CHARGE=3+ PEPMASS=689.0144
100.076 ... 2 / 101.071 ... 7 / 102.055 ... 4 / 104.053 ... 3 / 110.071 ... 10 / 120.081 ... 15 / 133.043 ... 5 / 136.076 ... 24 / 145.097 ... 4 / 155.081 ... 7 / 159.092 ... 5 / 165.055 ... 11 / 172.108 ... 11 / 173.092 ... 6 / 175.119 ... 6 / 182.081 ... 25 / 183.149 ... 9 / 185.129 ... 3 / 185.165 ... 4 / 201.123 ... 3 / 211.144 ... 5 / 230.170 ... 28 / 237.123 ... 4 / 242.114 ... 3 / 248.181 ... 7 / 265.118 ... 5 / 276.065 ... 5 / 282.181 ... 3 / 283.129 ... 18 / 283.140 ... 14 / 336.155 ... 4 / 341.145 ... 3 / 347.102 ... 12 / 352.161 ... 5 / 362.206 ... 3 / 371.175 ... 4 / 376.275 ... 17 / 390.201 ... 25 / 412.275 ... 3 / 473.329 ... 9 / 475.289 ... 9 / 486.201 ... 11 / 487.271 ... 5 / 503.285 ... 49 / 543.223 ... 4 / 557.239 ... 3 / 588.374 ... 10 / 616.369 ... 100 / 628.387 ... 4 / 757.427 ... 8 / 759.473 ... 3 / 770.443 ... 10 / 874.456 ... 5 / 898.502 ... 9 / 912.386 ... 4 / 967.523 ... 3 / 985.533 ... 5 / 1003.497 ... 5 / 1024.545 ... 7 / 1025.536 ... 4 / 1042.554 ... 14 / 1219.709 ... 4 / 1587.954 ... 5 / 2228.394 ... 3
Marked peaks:
immonium Q: 101.071
immonium C(cam): 133.043
immonium Y: 136.076
internal AT-28: 145.097
internal PG: 155.081
internal AT: 173.092
y(1): 182.081
internal LP-28: 183.149
internal AL: 185.129
internal LP: 211.144
whole tag: 230.170
internal SGP: 242.114
y(2)-18: 265.118
internal C[+57.0215]D: 276.065
y(2): 283.129
internal PGQ: 283.140
y(3)-18: 336.155
internal C[+57.0215]DA: 347.102
a(1): 362.206
internal PLC[+57.0215]: 371.175
b(1): 390.201
a(2): 475.289
internal PLC[+57.0215]D: 486.201
b(2): 503.285
internal PLC[+57.0215]DA: 557.239
a(3): 588.374
b(3): 616.369
b(5): 770.443
b(6): 898.502
b(7)-18: 967.523
b(7): 985.533
b(8)-18: 1024.545
b(8)-17: 1025.536
b(8): 1042.554
Ranking:
1) [+229.1629]-C[+57.0215]LLPGQSGPLC[+57.0215]DALATY (secure, 99%)
Mods: a TMT 6/10/11-plex tag on the N-terminus, carbamidomethylation on C1 and carbamidomethylation on C11
Elemental formula: C87[13C]4H146N21[15N]O28S2
Theoretical neutral mass: 2064.0223 Da
Error: -0.4 ppm
Share of listed intensity explained: 72%
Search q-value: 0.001
From protein: IgGFc-binding protein (FCGBP, Q9Y6R7)
Precursor neutral mass: 2064.021 Da

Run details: Source organism: Homo sapiens. Recorded for this sample: material: esophageal biopsy; multiplexed: Barrett's esophagus, paired adjacent normal and non-Barrett's control biopsies. Proteolysis was carried out with trypsin. Instrument: Q Exactive HF-X. Peaks come from MaxQuant's processed lists, in which most multiply charged fragments are given as 1+.